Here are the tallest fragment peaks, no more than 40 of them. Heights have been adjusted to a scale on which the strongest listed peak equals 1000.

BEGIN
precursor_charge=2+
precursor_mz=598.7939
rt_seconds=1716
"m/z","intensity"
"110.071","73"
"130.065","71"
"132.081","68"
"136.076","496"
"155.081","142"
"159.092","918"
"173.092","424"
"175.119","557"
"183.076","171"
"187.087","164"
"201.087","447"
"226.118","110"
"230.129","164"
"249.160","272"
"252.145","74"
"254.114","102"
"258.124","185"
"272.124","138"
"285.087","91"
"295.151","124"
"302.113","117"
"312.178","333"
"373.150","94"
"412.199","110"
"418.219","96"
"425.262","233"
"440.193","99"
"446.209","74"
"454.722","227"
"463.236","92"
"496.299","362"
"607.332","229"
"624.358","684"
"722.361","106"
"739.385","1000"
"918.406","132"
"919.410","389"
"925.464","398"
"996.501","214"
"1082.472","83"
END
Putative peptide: EAAWDQALHR
Estimated confidence: 0.99
Error: -0.1 ppm
Intensity explained: 76%
Bond coverage: 8 of 9
Precursor neutral mass: 1195.573 Da
Residues whose order the peaks leave open: E1-A2
Peak annotations: 175.119: y1, 312.178: y2, 425.262: y3, 496.299: y4, 624.358: y5, 739.385: y6, 925.464: y7, 463.236: y7^2, 996.501: y8, 201.087: b2, 272.124: b3, 295.151: y2-17, 607.332: y5-17, 722.361: y6-17, 454.722: y7-17^2, 183.076: b2-18, 254.114: b3-18, 440.193: b4-18, 173.092: a2, 230.129: internal AW-28, 258.124: internal AW, 302.113: internal WD, 373.150: internal AWD, 110.071: immonium H, 159.092: immonium W

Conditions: Recorded for this sample: run type: standard. Precursor fragmentation: HCD. The sample consists of synthetic peptides.